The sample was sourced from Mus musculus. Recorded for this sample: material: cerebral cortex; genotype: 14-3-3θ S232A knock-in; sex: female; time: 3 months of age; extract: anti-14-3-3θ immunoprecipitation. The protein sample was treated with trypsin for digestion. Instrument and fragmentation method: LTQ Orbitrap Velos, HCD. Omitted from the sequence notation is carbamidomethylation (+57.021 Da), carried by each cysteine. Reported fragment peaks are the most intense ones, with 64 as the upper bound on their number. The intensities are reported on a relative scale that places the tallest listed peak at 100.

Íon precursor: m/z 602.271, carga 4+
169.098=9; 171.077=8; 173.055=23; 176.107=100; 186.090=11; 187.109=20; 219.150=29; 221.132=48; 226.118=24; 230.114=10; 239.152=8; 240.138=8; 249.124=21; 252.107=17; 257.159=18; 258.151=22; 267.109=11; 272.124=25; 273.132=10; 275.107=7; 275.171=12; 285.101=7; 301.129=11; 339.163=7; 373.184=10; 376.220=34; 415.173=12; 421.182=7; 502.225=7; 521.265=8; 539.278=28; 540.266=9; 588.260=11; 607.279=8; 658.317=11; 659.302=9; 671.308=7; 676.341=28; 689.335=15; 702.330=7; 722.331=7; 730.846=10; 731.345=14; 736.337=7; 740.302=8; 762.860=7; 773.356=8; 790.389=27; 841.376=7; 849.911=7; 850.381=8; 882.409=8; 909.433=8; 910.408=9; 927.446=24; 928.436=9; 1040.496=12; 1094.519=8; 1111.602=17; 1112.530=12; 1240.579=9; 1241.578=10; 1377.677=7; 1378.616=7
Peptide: HM[+15.9949]TLDSFDAMFREANHNVSAP (40%)
Neutral mass: 2405.055 Da
What each peak is: 187.109 = y_2+, 1241.578 = y_11+, 1094.519 = y_10+, 607.279 = y_6-NH3+, 285.101 = b_2+, 722.331 = y_13++